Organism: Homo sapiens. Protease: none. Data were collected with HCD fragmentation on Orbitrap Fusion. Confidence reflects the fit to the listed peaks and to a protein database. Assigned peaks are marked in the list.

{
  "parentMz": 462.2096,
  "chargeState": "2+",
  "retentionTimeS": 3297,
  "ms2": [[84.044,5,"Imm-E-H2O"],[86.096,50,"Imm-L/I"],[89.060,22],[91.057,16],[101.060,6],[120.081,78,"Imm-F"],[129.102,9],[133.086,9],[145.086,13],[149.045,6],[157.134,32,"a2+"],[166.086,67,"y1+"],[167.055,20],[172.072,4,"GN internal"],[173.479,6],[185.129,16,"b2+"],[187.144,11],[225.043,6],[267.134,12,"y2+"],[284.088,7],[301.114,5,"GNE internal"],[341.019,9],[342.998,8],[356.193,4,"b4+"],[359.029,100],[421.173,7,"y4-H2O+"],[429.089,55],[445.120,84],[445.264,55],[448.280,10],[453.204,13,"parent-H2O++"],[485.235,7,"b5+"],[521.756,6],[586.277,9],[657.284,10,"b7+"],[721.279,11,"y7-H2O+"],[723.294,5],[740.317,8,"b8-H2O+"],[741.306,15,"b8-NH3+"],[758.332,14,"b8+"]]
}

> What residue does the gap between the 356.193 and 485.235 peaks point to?
The separation is 129.042, consistent with glutamate (E) at residue mass 129.043.

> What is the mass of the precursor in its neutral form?
With 1.00728 as the proton mass, (m/z − 1.00728) × 2 = 922.405 Da.

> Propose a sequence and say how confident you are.
ALGNEGDTF
Assignment confidence: 0.99

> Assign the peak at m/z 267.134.
m/z 267.134 represents y2+, namely the last 2 residues (TF), charge 1+.

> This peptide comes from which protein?
Rho-related BTB domain-containing protein 3 (RHOBTB3, O94955), residues 7 to 15.